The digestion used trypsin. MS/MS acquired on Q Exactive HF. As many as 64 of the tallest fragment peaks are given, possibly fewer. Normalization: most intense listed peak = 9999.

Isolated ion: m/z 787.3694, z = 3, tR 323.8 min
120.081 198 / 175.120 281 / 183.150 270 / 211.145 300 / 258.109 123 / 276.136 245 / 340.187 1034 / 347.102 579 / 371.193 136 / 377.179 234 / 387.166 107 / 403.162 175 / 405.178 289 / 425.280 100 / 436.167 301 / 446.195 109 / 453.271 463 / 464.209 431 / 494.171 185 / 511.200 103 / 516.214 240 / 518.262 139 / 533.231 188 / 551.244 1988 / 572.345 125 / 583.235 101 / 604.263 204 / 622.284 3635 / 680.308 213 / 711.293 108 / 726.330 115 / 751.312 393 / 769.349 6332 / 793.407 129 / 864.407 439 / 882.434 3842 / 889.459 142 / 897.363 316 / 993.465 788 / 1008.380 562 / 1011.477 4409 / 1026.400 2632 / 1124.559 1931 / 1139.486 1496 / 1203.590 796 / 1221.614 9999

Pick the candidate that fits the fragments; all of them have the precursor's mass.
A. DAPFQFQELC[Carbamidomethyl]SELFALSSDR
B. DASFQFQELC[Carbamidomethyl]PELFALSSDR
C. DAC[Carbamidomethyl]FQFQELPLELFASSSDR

C

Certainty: high
Ion assignments:
m/z 120.081: F immonium
m/z 175.120: y1
m/z 183.150: internal LP-CO
m/z 211.145: internal LP
m/z 258.109: internal QE
m/z 276.136: internal FQ
m/z 340.187: internal ELP
m/z 347.102: b3
m/z 371.193: internal QEL
m/z 377.179: y3
m/z 387.166: internal FQE-H2O
m/z 405.178: internal FQE
m/z 436.167: internal C[Carbamidomethyl]FQ
m/z 453.271: internal ELPL
m/z 464.209: y4
m/z 494.171: b4
m/z 518.262: internal FQEL
m/z 533.231: y5-H2O
m/z 551.244: y5
m/z 583.235: internal C[Carbamidomethyl]FQF
m/z 622.284: y6
m/z 769.349: y7
m/z 882.434: y8
m/z 897.363: b7
m/z 993.465: y9-H2O
m/z 1011.477: y9
m/z 1026.400: b8
m/z 1124.559: y10
m/z 1139.486: b9
m/z 1221.614: y11